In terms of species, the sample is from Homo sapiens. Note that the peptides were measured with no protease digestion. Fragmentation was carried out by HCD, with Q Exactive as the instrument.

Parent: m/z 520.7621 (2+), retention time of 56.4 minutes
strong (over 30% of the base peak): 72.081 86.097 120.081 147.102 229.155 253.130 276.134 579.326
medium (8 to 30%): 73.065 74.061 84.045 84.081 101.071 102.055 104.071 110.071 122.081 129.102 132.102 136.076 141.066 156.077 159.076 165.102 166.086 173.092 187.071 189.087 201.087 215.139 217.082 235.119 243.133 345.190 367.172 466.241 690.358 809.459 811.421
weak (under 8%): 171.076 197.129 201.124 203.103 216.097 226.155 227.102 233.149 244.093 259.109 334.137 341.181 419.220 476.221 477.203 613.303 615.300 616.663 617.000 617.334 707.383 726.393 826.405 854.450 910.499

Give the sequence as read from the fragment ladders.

Charge 2+ and m/z 520.7621 put the neutral mass of the precursor at 1039.510 Da.

Stepping through the y ions from the C-terminus, beginning from water plus a proton (19.018):
y1 156.077: +137.059 = H
y2 253.130: +97.053 = P
y3 367.172: +114.042 = N
y4 466.241: +99.069 = V
y5 579.326: +113.085 = L/I
y6 707.383: +128.057 = Q
y7 854.450: +147.067 = F
How far from the last y ion to MH+? 186.07 = tentatively W, or A + D, or E + G, order unknown

Series: b; read from: N-terminus; start: a proton (1.007):
b ion 187.071: +186.064 = tentatively W, or A + D, or E + G, order unknown
b ion 334.137: +147.066 = F

Reading, N- to C-terminus: [186.064 Da]FQLVNPH (unresolved stretches are given as masses). L = Leu or Ile.

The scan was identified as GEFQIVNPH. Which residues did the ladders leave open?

GE accounts for the 186.064 gap (calc. 186.064).
Calculated mass 1039.509 Da; observed 1039.510 Da.

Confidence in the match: very strong
Assignments: 156.077 y1, 253.130 y2, 367.172 y3, 466.241 y4, 579.326 y5, 707.383 y6, 854.450 y7, 187.071 b2, 334.137 b3, 235.119 y2-H2O, 690.358 y6-NH3, 419.220 y7-NH3²⁺, 159.076 a2, 276.134 int(FQ), 72.081 Imm-V, 84.045 Imm-E-H2O, 86.097 Imm-L/I, 101.071 Imm-Q, 102.055 Imm-E, 110.071 Imm-H, 120.081 Imm-F